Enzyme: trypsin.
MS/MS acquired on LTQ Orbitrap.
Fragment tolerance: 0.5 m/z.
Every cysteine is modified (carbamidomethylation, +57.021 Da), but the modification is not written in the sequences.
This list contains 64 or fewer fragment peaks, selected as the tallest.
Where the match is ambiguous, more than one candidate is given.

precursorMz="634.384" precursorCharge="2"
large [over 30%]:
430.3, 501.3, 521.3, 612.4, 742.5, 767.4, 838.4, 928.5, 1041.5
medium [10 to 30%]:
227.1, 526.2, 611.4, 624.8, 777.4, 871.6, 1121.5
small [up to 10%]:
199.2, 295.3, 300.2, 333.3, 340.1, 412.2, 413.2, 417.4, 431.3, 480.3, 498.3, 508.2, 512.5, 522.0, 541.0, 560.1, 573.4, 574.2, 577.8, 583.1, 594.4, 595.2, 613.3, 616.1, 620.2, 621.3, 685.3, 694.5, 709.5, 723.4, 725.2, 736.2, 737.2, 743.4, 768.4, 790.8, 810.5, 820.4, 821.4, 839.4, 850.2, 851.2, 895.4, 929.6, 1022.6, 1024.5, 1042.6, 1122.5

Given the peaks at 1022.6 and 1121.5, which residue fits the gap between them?
Gap of 98.9 observed, consistent with residue mass 99.1 for valine (V).

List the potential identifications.
  LILGELQAPSVK (99%)

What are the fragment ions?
{"333.3": "y3", "430.3": "y4", "501.3": "y5", "742.5": "y7", "871.6": "y8", "928.5": "y9", "1041.5": "y10", "521.3": "y10^2+", "577.8": "y11^2+", "227.1": "b2", "526.2": "b5", "767.4": "b7", "838.4": "b8", "1022.6": "b10", "1121.5": "b11", "412.2": "y4-H2O", "413.2": "y4-NH3", "1024.5": "y10-NH3", "508.2": "b5-H2O", "621.3": "b6-H2O", "820.4": "b8-H2O", "199.2": "a2", "498.3": "a5", "810.5": "a8", "611.4": "a6 or y6-H2O", "431.3": "y4 iso1", "743.4": "y7 iso1", "768.4": "b7 iso1", "839.4": "b8 iso1", "929.6": "y9 iso1", "1042.6": "y10 iso1", "1122.5": "b11 iso1"}

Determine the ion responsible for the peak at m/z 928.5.
m/z 928.5 is y9: the last 9 residues (GELQAPSVK), charge 1+.

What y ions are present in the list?
y3, y4, y5, y7, y8, y9, y10 and y11.